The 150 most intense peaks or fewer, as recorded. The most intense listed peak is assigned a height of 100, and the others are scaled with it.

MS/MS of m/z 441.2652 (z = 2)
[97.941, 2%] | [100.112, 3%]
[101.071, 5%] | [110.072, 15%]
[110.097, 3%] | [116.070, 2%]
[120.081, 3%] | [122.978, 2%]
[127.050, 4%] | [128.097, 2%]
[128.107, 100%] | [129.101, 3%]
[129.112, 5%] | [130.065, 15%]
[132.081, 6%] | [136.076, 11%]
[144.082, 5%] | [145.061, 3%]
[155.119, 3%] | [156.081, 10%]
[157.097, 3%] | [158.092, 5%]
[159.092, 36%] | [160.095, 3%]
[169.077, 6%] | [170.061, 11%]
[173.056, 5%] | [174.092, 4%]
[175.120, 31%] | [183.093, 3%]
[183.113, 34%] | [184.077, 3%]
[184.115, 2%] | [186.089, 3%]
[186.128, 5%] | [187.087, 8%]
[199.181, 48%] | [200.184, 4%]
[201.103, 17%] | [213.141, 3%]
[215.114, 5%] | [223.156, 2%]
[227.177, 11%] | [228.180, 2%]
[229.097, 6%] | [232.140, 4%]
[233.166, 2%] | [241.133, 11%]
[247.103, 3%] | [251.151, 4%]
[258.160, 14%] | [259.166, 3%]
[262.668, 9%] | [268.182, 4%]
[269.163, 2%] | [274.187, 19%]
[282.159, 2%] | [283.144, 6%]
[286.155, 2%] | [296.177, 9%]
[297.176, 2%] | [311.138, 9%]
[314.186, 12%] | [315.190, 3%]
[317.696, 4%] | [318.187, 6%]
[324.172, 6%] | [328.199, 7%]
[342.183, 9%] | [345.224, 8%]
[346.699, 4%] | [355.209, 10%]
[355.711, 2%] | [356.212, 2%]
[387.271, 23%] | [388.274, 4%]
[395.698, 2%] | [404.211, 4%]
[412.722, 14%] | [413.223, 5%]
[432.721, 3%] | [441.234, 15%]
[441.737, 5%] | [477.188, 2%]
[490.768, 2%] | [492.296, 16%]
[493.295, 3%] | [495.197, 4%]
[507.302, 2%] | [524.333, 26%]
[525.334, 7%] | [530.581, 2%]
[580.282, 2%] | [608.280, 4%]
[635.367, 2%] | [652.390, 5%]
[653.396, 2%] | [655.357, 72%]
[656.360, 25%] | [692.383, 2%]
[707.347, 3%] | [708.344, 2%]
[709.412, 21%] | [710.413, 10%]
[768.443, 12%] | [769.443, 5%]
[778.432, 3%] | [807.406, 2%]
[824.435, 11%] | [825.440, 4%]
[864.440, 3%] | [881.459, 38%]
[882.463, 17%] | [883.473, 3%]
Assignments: y1+ +R at 175.120; y2+ +G at 232.140; y3+ +L at 345.224; y4+ +F at 492.296; y5+ +Y at 655.357; y6+ +I at 768.443; b2+ +II at 227.177; y1-NH3+ at 158.092; y2-NH3+ at 215.114; y3-NH3+ at 328.199; a2+ at 199.181; imm. F at 120.081; imm. Y at 136.076; a2+ 13C at 200.184; b2+ 13C at 228.180; y4+ 13C at 493.295; y5+ 13C at 656.360; y6+ 13C at 769.443
Possible identities:
1. IIYFLGR (confidence 99%)
PTMs: none
Backbone bonds with an ion: 6 of 6
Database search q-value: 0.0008
Protein: Uncharacterized protein (A0A8R2R7P3)
Species: Bombyx mori
Order not shown by the fragments: none

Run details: Species sampled: Bombyx mori. Sample details: material: whole animal; time: egg, freshly laid (white); stage: egg. The proteins were cleaved with trypsin. Instrument: Orbitrap Exploris 480; fragmentation: HCD.